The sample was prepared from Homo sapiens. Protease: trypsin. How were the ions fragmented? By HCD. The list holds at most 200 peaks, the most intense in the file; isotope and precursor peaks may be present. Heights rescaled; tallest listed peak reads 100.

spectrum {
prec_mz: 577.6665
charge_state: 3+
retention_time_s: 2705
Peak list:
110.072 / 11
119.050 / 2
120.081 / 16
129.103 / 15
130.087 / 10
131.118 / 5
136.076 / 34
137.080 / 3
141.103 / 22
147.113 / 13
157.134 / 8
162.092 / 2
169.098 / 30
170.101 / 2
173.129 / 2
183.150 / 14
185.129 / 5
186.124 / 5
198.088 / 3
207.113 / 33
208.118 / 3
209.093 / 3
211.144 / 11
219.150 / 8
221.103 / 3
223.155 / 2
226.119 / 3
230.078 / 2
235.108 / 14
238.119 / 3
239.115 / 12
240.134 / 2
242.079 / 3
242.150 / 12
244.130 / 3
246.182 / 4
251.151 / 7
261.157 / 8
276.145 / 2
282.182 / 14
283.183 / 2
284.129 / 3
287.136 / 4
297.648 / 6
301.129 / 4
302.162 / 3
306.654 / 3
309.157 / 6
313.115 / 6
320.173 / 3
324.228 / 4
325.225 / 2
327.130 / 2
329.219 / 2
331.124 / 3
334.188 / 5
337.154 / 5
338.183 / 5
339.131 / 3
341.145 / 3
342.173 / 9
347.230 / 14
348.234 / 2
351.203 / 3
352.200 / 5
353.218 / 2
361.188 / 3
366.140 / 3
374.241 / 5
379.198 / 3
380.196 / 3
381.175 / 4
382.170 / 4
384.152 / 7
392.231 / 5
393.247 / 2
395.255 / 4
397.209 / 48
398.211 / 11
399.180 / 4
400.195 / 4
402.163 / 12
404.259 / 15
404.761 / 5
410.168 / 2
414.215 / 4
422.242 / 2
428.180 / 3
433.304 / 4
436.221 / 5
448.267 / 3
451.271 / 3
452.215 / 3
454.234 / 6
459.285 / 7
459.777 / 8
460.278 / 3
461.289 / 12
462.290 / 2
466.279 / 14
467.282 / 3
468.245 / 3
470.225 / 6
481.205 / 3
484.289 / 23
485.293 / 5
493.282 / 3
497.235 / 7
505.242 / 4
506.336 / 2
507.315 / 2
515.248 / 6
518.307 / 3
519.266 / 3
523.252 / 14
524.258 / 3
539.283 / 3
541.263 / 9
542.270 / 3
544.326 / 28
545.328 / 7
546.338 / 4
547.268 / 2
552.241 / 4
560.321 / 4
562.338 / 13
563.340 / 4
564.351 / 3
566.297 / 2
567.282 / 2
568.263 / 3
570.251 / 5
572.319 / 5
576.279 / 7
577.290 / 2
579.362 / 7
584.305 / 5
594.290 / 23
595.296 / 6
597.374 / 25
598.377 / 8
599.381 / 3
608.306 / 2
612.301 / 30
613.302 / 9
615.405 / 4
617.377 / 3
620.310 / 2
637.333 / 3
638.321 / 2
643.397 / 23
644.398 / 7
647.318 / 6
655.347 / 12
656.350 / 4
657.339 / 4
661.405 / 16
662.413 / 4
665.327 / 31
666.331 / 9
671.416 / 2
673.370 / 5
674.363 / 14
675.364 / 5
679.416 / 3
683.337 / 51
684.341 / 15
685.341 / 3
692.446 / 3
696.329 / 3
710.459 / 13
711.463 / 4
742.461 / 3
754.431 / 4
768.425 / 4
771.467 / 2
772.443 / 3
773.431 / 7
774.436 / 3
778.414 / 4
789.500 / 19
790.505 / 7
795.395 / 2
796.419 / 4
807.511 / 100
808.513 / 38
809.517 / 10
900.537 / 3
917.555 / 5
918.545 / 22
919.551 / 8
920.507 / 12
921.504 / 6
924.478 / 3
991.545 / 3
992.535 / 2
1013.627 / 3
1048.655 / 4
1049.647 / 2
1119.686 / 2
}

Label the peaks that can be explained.
147.113 = y1 | 246.182 = y2 | 347.230 = y3 | 484.289 = y4 | 597.374 = y5 | 710.459 = y6 | 807.511 = y7 | 404.259 = y7++ | 1048.655 = y9 | 1119.686 = y10 | 169.098 = b2 | 282.182 = b3 | 397.209 = b4 | 454.234 = b5 | 541.263 = b6 | 612.301 = b7 | 683.337 = b8 | 796.419 = b9 | 924.478 = b10 | 129.103 = y1-H2O | 130.087 = y1-NH3 | 329.219 = y3-H2O | 466.279 = y4-H2O | 579.362 = y5-H2O | 692.446 = y6-H2O | 789.500 = y7-H2O | 395.255 = y7-H2O++ | 917.555 = y8-H2O | 918.545 = y8-NH3 | 459.285 = y8-H2O++ | 459.777 = y8-NH3++ | 773.431 = y15-NH3++ | 379.198 = b4-H2O | 436.221 = b5-H2O | 523.252 = b6-H2O | 594.290 = b7-H2O | 665.327 = b8-H2O | 778.414 = b9-H2O | 141.103 = a2 | 584.305 = a7 | 655.347 = a8 | 768.425 = a9 | 157.134 = AL-CO internal | 183.150 = PL-CO internal | 185.129 = AL internal | 211.144 = PL internal | 221.103 = HT-H2O internal | 223.155 = LH-CO internal | 226.119 = QP internal | 239.115 = HT internal | 242.150 = LQ internal | 251.151 = LH internal | 287.136 = GSAA internal | 320.173 = HTV-H2O internal | 324.228 = PLL internal | 331.124 = DGSA internal | 334.188 = LHT-H2O internal | 338.183 = HTV internal | 352.200 = LHT internal | 461.289 = PLLH internal | 562.338 = PLLHT internal | 661.405 = PLLHTV internal | 110.072 = imm(H) | 170.101 = b2 isotope | 283.183 = b3 isotope | 348.234 = y3 isotope | 398.211 = b4 isotope | 404.761 = y7++ isotope | 460.278 = y8-NH3++ isotope | 462.290 = PLLH internal isotope | 467.282 = y4-H2O isotope | 485.293 = y4 isotope | 524.258 = b6-H2O isotope | 542.270 = b6 isotope | 563.340 = PLLHT internal isotope | 595.296 = b7-H2O isotope | 598.377 = y5 isotope | 599.381 = y5 2nd isotope | 613.302 = b7 isotope | 656.350 = a8 isotope | 662.413 = PLLHTV internal isotope | 666.331 = b8-H2O isotope | 684.341 = b8 isotope | 685.341 = b8 2nd isotope | 711.463 = y6 isotope | 790.505 = y7-H2O isotope | 808.513 = y7 isotope | 809.517 = y7 2nd isotope | 919.551 = y8-NH3 isotope

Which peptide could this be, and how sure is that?
PALDGSAALQPLLHTVK [0.99]